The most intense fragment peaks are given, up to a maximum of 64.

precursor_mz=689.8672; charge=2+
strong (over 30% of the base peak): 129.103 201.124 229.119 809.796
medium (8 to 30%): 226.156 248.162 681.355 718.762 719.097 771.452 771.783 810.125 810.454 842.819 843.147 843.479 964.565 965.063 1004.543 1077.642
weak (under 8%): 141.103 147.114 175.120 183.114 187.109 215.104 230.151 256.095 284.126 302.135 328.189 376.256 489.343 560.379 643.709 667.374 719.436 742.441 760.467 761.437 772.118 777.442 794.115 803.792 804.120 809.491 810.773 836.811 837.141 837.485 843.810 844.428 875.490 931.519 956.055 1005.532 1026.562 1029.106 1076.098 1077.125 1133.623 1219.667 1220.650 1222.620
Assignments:
y1 175.120
precursor-NH3^2 681.355
b7 844.428
y10 1222.620
Candidate sequences:
1. RQYPAEVVNFR | strong
Molecular formula: C62H95N19O17
Cleavages seen: 3 of 10
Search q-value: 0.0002
Protein: ATP-grasp 4 super protein (DEACI_2861, A0A8S0X6B1)
Location: 162-172
Organism: Acididesulfobacillus acetoxydans
Precursor neutral mass: 1377.720 Da
Residues the ladder does not order: Q2-V7, V8-F10

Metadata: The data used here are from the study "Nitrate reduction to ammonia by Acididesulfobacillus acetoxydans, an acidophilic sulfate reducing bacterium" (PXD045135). Sample organism: Acididesulfobacillus acetoxydans. Experimental condition: strain: DSM 29876; material: cells; medium: anoxic basal medium with glycerol and yeast extract; time: mid-exponential phase; treatment: nitrate as electron acceptor (20 mM nitrate). Cleavage enzyme: trypsin. Fragmentation by HCD; spectra measured on Orbitrap Exploris 480.